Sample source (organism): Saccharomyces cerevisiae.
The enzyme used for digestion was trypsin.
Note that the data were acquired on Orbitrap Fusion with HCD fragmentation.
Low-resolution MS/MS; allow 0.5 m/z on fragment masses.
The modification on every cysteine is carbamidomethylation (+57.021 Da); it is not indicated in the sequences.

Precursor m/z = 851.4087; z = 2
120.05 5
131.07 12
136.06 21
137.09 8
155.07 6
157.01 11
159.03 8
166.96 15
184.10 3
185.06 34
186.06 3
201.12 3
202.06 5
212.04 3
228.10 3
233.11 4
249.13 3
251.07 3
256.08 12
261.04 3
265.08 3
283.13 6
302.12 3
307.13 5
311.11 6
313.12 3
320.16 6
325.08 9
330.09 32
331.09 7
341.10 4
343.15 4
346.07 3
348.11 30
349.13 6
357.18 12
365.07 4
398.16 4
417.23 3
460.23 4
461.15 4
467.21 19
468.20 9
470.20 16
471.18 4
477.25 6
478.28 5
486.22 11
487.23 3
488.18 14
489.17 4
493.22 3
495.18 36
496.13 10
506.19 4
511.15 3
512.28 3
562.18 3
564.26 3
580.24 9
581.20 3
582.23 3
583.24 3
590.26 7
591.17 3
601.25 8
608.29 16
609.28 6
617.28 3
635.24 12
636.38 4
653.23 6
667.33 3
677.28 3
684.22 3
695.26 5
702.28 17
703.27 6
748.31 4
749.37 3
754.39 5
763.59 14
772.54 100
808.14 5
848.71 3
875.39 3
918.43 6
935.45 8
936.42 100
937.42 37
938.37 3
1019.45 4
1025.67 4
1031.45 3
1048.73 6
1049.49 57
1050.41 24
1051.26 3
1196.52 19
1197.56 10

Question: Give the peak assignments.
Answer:
m/z 155.07: y1 +K[+8.0142]
m/z 357.18: y3 +TT
m/z 486.22: y4 +E
m/z 601.25: y5 +D
m/z 702.28: y6 +T
m/z 936.42: y8 +SF
m/z 1049.49: y9 +I
m/z 1196.52: y10 +F
m/z 772.54: y13²⁺ +PSY
m/z 159.03: b2 +SA
m/z 343.15: b4 +PS
m/z 506.19: b5 +Y
m/z 653.23: b6 +F
m/z 918.43: y8-H2O
m/z 1031.45: y9-H2O
m/z 325.08: b4-H2O
m/z 488.18: b5-H2O
m/z 635.24: b6-H2O
m/z 748.31: b7-H2O
m/z 131.07: a2
m/z 228.10: a3
m/z 256.08: b3 or y2
m/z 120.05: Imm-F
m/z 136.06: Imm-Y
m/z 487.23: y4 isotope
m/z 636.38: b6-H2O isotope
m/z 703.27: y6 isotope
m/z 937.42: y8 isotope
m/z 1050.41: y9 isotope
m/z 1197.56: y10 isotope

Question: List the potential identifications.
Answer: SAPSYFISFTDETTK[+8.0142]
Posterior probability: 99%
Could also be: none found

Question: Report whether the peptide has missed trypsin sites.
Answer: Zero.

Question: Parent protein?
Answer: Transposon Ty1-DR6 Gag-Pol polyprotein (TY1B-DR6, P0C2I3), residues 682 to 696; number of other genes with the same peptide: 32.

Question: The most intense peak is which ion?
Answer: The signal at m/z 772.54 corresponds to y13²⁺, namely the last 13 residues (PSYFISFTDETTK), charge 2+.

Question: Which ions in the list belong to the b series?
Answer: b2, b4, b5 and b6.